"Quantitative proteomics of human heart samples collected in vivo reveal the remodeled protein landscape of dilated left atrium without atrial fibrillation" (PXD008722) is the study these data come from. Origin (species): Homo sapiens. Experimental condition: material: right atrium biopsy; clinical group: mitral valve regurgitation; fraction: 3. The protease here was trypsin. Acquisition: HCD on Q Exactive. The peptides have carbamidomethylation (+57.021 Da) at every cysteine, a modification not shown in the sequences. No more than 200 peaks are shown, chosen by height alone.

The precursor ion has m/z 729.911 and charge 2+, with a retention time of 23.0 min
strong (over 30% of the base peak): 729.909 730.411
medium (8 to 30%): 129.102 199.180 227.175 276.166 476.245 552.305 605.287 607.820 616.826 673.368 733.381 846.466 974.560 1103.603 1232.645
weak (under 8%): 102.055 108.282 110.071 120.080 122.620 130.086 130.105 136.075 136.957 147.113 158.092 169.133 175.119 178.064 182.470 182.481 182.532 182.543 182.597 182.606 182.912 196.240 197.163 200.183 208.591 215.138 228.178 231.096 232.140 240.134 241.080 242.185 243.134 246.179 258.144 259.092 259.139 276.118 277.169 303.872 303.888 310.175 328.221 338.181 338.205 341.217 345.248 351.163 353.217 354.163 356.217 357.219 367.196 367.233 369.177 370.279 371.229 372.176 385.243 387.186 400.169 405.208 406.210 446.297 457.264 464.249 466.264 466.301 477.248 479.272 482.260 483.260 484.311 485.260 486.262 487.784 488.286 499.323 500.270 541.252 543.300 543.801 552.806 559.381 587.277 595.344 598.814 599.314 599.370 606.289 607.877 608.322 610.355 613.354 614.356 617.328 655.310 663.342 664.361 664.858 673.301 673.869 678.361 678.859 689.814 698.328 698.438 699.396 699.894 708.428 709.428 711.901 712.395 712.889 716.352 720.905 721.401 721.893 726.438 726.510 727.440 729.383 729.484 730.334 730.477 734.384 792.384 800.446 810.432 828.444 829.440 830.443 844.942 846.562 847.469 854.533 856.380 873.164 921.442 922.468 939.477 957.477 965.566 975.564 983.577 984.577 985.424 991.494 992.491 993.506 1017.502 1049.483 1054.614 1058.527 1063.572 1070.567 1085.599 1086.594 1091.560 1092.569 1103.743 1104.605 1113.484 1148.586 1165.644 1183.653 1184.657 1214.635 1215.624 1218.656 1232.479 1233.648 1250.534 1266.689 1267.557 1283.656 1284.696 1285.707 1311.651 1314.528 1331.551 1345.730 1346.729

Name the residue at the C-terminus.
Arginine, R.

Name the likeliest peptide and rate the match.
LLEEKLKEAETR
Chance of being right: 0.99

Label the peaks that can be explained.
175.119 is y1; 276.166 is y2; 405.208 is y3; 476.245 is y4; 605.287 is y5; 733.381 is y6; 367.196 is y6^2; 846.466 is y7; 974.560 is y8; 487.784 is y8^2; 1103.603 is y9; 552.305 is y9^2; 1232.645 is y10; 616.826 is y10^2; 1345.730 is y11; 673.368 is y11^2; 227.175 is b2; 356.217 is b3; 485.260 is b4; 613.354 is b5; 726.438 is b6; 854.533 is b7; 983.577 is b8; 1054.614 is b9; 1183.653 is b10; 1284.696 is b11; 158.092 is y1-NH3; 259.139 is y2-NH3; 587.277 is y5-H2O; 716.352 is y6-NH3; 829.440 is y7-NH3; 479.272 is y8-NH3^2; 1085.599 is y9-H2O; 543.300 is y9-H2O^2; 1214.635 is y10-H2O; 607.820 is y10-H2O^2; 664.361 is y11-H2O^2; 664.858 is y11-NH3^2; 338.205 is b3-H2O; 595.344 is b5-H2O; 708.428 is b6-H2O; 965.566 is b8-H2O; 1165.644 is b10-H2O; 1266.689 is b11-H2O; 199.180 is a2; 328.221 is a3; 457.264 is a4; 720.905 is parent-H2O^2; 729.909 is parent^2; 215.138 is internal LE-CO; 231.096 is internal ET; 240.134 is internal EK-H2O; 241.080 is internal EE-H2O; 242.185 is internal KL; 243.134 is internal LE; 258.144 is internal EK; 259.092 is internal EE; 353.217 is internal EKL-H2O; 354.163 is internal LEE-H2O; 369.177 is internal EEK-H2O; 370.279 is internal KLK; 371.229 is internal EKL; 372.176 is internal LEE; 387.186 is internal EEK; 499.323 is internal EKLK; 500.270 is internal LEEK; 102.055 is imm E; 200.183 is a2+i; 228.178 is b2+i; 277.169 is y2+i; 357.219 is b3+i; 406.210 is y3+i; 477.248 is y4+i; 486.262 is b4+i; 488.286 is y8^2+i; 543.801 is y9-H2O^2+i; 552.806 is y9^2+i; 606.289 is y5+i; 608.322 is y10-H2O^2+i; 614.356 is b5+i; 617.328 is y10^2+i; 673.869 is y11^2+i; 709.428 is b6-H2O+i; 721.401 is parent-H2O^2+i; 727.440 is b6+i; 730.411 is parent^2+i; 734.384 is y6+i; 830.443 is y7-NH3+i; 847.469 is y7+i; 975.564 is y8+i; 984.577 is b8+i; 1086.594 is y9-H2O+i; 1104.605 is y9+i; 1184.657 is b10+i; 1233.648 is y10+i; 1285.707 is b11+i; 1346.729 is y11+i

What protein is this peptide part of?
Tropomyosin beta chain (TPM2, P07951), residues 227 to 238.

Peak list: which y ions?
y1, y2, y3, y4, y5, y6, y7, y8, y9, y10 and y11.

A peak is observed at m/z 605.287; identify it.
m/z 605.287 is identified as y5, representing the last 5 residues (EAETR), charge 1+.

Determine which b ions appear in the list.
b2, b3, b4, b5, b6, b7, b8, b9, b10 and b11.